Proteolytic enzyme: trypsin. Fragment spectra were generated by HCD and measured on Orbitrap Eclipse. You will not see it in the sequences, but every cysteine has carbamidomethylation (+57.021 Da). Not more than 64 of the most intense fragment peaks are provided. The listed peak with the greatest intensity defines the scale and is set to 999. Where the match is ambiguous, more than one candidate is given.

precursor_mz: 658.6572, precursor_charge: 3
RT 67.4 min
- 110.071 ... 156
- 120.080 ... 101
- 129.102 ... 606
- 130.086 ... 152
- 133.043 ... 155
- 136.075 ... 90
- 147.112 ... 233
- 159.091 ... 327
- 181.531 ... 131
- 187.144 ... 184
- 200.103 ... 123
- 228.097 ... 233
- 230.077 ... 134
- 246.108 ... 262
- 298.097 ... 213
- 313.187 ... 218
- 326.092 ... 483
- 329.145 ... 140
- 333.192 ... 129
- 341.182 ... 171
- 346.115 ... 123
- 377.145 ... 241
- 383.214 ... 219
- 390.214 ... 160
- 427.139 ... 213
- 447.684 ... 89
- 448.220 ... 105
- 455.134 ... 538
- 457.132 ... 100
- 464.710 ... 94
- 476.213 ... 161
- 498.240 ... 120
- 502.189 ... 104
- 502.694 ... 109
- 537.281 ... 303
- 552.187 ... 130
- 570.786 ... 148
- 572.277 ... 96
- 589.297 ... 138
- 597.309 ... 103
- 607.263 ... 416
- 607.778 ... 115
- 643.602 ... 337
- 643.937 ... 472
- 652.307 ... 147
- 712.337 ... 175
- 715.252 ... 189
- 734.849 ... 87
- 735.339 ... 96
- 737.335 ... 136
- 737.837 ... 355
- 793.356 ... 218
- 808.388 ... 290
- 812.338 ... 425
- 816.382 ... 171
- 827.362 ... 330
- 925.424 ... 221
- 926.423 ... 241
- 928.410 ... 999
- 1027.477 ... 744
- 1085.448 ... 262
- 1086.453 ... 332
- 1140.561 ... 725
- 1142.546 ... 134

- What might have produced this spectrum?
  SGTIFDNVLVTDDVDHAR (prob. 99%)

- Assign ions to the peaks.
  [(110.071, "H immonium"), (120.080, "F immonium"), (228.097, "b3-H2O"), (246.108, "b3"), (329.145, "internal DNV"), (341.182, "b4-H2O"), (377.145, "internal FDN"), (383.214, "y3"), (464.710, "y8²⁺"), (476.213, "internal FDNV"), (498.240, "y4"), (570.786, "y10²⁺"), (597.309, "y5"), (712.337, "y6"), (734.849, "y13²⁺"), (808.388, "y14²⁺"), (816.382, "b8-H2O"), (827.362, "y7"), (928.410, "y8"), (1027.477, "y9"), (1140.561, "y10")]